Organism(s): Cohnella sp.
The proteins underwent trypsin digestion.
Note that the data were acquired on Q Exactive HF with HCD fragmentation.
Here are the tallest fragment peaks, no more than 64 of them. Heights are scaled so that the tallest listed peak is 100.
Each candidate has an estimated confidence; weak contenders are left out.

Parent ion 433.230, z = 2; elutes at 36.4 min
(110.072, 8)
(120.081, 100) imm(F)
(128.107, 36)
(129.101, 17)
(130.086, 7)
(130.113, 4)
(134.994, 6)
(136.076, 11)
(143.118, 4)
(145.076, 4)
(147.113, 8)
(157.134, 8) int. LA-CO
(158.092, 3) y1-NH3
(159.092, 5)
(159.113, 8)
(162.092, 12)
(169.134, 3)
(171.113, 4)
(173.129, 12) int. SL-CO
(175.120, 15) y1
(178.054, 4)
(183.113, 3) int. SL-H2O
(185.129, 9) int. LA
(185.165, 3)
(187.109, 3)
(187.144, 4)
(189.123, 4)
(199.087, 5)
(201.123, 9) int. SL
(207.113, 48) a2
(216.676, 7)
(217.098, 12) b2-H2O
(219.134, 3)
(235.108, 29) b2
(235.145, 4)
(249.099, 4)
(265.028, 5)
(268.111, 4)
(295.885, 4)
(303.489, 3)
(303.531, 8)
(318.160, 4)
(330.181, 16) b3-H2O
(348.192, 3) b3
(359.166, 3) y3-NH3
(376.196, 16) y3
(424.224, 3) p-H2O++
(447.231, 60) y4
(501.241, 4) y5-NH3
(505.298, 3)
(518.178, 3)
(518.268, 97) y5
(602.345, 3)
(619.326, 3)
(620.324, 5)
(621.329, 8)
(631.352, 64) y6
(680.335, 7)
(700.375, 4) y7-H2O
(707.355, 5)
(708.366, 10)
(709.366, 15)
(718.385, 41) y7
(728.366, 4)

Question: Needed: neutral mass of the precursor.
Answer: 864.445 Da, the result of (m/z minus 1.00728) times 2.

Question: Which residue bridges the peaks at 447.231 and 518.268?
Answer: The match is alanine (A): gap 71.037, residue mass 71.037.

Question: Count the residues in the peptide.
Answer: 8 residues in total.

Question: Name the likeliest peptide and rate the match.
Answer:
1) FSLAASNR (99%)

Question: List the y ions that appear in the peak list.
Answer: y1, y3, y4, y5, y6 and y7.